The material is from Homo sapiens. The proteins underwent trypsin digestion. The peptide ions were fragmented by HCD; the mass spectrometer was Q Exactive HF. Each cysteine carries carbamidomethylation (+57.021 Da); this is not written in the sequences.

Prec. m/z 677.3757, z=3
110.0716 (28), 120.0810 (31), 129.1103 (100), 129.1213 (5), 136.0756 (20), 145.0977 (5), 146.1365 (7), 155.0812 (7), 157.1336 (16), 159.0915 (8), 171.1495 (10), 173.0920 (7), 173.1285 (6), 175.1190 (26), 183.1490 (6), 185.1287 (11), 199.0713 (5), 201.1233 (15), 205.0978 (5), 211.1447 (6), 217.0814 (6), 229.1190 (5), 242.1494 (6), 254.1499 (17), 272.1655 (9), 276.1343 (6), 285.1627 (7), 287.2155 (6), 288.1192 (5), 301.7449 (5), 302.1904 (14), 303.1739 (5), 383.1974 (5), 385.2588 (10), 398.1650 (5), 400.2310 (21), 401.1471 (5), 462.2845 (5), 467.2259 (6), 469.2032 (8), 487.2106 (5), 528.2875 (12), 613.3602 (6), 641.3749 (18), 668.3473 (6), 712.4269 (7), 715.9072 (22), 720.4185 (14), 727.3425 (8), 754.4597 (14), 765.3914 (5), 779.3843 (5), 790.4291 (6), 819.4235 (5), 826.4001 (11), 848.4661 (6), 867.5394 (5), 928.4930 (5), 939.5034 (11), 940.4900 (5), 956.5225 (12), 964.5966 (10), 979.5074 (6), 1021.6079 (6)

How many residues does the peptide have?
Its length is 21 residues.

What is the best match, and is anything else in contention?
AISEAGAPPGSAGPLLLQPQR
Certainty: firm, 99%

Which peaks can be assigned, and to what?
175.12 [y1], 715.91 [y14^2], 400.23 [y3], 641.37 [y5], 254.15 [b3-H2O], 157.13 [a2], 754.46 [y6], 528.29 [y4], 185.13 [b2], 964.60 [y8], 272.17 [b3], 1021.61 [y9], 467.23 [internal-PPGSAG], 303.17 [y2], 867.54 [y7], 383.20 [b4-H2O], 288.12 [internal-SEA]

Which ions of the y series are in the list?
y1, y2, y3, y4, y5, y6, y7, y8, y9 and y14.

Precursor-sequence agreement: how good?
A theoretical m/z of 677.3725 puts the error at +4.7 ppm.

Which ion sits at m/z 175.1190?
The peak at m/z 175.1190 is y1: the last residue (R), charge 1+.

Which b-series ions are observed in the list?
b2 and b3.